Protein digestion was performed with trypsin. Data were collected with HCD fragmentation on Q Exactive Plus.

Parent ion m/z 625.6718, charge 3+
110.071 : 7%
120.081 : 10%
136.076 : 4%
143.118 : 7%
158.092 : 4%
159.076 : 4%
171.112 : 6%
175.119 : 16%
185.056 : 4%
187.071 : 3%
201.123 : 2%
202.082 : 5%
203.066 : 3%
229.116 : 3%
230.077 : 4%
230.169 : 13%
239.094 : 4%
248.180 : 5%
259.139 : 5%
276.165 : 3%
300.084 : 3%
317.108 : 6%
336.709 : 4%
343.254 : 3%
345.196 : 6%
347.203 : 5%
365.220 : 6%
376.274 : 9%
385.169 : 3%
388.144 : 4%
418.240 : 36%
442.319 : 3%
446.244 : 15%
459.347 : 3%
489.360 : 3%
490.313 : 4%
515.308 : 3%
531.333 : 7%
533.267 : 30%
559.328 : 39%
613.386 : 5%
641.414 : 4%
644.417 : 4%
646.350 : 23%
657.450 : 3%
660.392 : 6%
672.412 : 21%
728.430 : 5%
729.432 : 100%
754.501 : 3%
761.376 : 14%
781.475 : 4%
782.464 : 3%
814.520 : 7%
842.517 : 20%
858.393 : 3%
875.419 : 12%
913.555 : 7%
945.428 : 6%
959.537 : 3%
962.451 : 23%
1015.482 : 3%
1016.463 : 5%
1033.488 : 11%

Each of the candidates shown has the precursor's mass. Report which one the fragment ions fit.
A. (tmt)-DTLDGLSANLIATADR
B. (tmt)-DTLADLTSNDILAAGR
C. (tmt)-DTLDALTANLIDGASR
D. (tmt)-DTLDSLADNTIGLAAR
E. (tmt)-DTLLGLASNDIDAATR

Candidate E, (tmt)-DTLLGLASNDIDAATR. Matches (b and y ions) = 6 for A, 5 for B, 5 for C, 5 for D and 17 for E.

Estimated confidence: 0.99
Assigned peaks: 143.118 is internal LG-CO, 158.092 is y1-NH3+, 159.076 is internal AS, 171.112 is internal LG, 175.119 is y1+, 187.071 is internal DA, 201.123 is internal DI-CO, 202.082 is internal SN, 229.116 is internal DI, 230.077 is internal ND, 230.169 is whole tag, 259.139 is y2-NH3+, 276.165 is y2+, 317.108 is internal SND, 345.196 is b1+, 347.203 is y3+, 388.144 is internal ASND, 418.240 is y4+, 446.244 is b2+, 531.333 is a3+, 533.267 is y5+, 559.328 is b3+, 644.417 is a4+, 646.350 is y6+, 672.412 is b4+, 729.432 is b5+, 761.376 is y7+, 814.520 is a6+, 842.517 is b6+, 858.393 is y8-NH3+, 875.419 is y8+, 913.555 is b7+, 945.428 is y9-NH3+, 962.451 is y9+, 1015.482 is y10-H2O+, 1016.463 is y10-NH3+, 1033.488 is y10+